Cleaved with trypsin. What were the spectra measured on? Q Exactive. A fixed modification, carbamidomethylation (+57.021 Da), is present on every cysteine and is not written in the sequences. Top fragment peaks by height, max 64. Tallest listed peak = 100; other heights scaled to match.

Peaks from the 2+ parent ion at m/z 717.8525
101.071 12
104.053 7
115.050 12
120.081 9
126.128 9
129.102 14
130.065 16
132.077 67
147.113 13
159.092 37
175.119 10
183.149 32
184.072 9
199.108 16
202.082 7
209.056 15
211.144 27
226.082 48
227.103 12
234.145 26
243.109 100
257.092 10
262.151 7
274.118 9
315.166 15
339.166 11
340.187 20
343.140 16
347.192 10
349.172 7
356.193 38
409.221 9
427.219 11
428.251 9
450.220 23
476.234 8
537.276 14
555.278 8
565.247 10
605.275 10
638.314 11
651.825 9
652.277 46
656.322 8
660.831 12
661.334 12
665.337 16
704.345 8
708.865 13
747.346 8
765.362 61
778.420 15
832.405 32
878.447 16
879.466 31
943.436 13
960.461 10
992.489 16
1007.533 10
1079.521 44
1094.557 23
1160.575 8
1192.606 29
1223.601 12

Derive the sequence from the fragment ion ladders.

For the precursor at m/z 717.8525 in charge state 2+, the neutral mass is 1433.690 Da.

We read the y series from the C-terminus, starting from water plus a proton (19.018):
y1 147.113: +128.095 = K
y2 234.145: +87.032 = S
y3 349.172: +115.027 = D
y4 450.220: +101.048 = T
y5 565.247: +115.027 = D
y6 652.277: +87.030 = S
y7 765.362: +113.085 = L/I
y8 878.447: +113.085 = L/I
y9 992.489: +114.042 = N
y10 1079.521: +87.032 = S
y11 1192.606: +113.085 = L/I
Last y ion to whole peptide (MH+): 242.09 = a gap consistent with N + Q

b ladder, read from the N-terminal end, beginning with a proton (1.007):
b2 243.109: +242.102 = a gap consistent with N + Q
b3 356.193: +113.084 = L/I

Together the steps give <gap 242.102>LSNLLSDTDSK, with each open stretch written as its mass. Read L as L or I.

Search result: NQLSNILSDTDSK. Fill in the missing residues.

242.102: NQ, 242.102 by calculation
Its calculated mass is 1433.700 Da, and the precursor gives 1433.690.

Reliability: 0.90
Peak identities:
imm. Q	101.071
y1-H2O	129.102
y1	147.113
internal SN-H2O	184.072
internal SN	202.082
b2-NH3	226.082
y2	234.145
b2	243.109
internal LSN	315.166
b3-NH3	339.166
y3	349.172
b3	356.193
internal LSNI	428.251
y4	450.220
y5	565.247
y12-H2O^2	651.825
y6	652.277
y12^2	660.831
y12^2 isotope	661.334
y7-H2O	747.346
y7	765.362
y8	878.447
y9	992.489
y10	1079.521
y11	1192.606